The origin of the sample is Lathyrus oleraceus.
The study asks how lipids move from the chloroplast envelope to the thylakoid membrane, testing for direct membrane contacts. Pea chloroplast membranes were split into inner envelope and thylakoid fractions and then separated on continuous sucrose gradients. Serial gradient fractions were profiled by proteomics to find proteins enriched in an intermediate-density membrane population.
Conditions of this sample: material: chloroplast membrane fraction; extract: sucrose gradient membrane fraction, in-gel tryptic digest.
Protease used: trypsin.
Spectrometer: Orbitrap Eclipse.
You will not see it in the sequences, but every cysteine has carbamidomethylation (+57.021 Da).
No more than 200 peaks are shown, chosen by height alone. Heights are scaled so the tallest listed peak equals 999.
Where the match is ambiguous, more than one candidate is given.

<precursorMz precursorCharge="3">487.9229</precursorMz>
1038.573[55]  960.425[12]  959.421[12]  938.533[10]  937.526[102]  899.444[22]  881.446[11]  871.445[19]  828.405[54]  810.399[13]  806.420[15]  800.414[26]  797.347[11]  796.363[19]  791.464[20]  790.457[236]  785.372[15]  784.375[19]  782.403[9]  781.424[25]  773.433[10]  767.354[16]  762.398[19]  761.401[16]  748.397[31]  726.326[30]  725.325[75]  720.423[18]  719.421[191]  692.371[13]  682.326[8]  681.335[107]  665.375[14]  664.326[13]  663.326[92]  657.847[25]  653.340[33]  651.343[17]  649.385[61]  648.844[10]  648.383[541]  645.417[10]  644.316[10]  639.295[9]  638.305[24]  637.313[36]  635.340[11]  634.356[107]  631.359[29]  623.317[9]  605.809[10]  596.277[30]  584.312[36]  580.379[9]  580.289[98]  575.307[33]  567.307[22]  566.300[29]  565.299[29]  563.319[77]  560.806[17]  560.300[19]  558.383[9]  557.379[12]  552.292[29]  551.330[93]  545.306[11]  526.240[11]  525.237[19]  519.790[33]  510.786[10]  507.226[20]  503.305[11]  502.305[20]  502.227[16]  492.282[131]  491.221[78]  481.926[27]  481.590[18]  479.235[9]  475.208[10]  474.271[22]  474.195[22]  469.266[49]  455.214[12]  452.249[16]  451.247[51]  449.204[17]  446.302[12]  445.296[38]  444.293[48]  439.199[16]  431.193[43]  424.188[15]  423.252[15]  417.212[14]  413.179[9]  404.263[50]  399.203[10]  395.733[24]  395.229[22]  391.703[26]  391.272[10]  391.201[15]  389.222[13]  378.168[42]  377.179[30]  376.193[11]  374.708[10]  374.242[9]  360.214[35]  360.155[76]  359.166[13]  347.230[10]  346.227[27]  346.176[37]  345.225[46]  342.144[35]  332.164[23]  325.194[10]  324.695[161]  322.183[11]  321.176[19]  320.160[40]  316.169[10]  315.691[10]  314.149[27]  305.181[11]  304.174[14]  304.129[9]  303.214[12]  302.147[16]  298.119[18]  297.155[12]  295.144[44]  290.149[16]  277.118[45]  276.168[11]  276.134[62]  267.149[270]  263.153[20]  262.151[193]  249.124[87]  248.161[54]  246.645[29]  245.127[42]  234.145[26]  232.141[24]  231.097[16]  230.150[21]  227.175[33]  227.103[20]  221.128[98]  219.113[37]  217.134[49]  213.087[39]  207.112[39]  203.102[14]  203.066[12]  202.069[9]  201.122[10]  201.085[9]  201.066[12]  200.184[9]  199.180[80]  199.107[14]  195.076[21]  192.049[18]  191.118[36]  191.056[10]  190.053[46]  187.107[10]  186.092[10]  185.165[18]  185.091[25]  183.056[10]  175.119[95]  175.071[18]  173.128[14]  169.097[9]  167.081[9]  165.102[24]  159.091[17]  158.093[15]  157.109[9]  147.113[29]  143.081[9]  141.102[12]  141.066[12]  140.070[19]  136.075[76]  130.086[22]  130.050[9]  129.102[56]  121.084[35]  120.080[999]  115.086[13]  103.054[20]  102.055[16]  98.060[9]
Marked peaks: 102.06 = Imm-E; 115.09 = internal AA-CO; 120.08 = Imm-F; 121.08 = Imm-F 13C; 141.10 = internal AP-CO; 143.08 = internal AA; 157.11 = y1-H2O; 158.09 = y1-NH3; 169.10 = internal AP; 175.12 = y1; 191.12 = internal FA-CO; 203.10 = internal ET-CO; 213.09 = internal ET-H2O; 217.13 = internal PF-CO; 219.11 = internal FA; 221.13 = internal TF-CO; 230.15 = internal TK; 231.10 = internal ET; 245.13 = internal PF; 249.12 = internal TF; 267.15 = a2; 276.17 = y4²⁺; 277.12 = internal FE; 290.15 = internal FAA; 295.14 = b2; 303.21 = y2; 315.69 = y5-H2O²⁺; 316.17 = internal APF; 320.16 = internal TFA; 324.70 = y5²⁺; 325.19 = y5²⁺ 13C; 346.18 = internal PFT; 360.16 = internal FET-H2O; 360.21 = y6²⁺; 378.17 = internal FET; 391.20 = internal TFAA; 395.73 = y7²⁺; 404.26 = y3; 417.21 = internal APFT; 424.19 = b3; 449.20 = internal ETFA; 469.27 = y8²⁺; 474.27 = internal PFTK; 507.23 = b4-H2O; 510.79 = y9-H2O²⁺; 519.79 = y9²⁺; 525.24 = b4; 526.24 = b4 13C; 551.33 = y4; 575.31 = y10-H2O²⁺; 584.31 = y10²⁺; 631.36 = y5-NH3; 648.38 = y5; 648.84 = y11-H2O²⁺; 649.39 = y5 13C; 657.85 = y11²⁺; 719.42 = y6; 720.42 = y6 13C; 725.33 = b6-H2O; 726.33 = b6-H2O 13C; 773.43 = y7-NH3; 790.46 = y7; 791.46 = y7 13C; 796.36 = b7-H2O; 937.53 = y8; 938.53 = y8 13C; 1038.57 = y9
Shortlist:
1) FFETFAAPFTKR, probability 99%
Formula: C72H100N16O17
Calculated monoisotopic mass: 1460.7452 Da
Precursor mass error: +1.1 ppm
Bonds covered: 11 of 11
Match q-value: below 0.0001
Neutral mass: 1460.747 Da
Order not shown by the fragments: none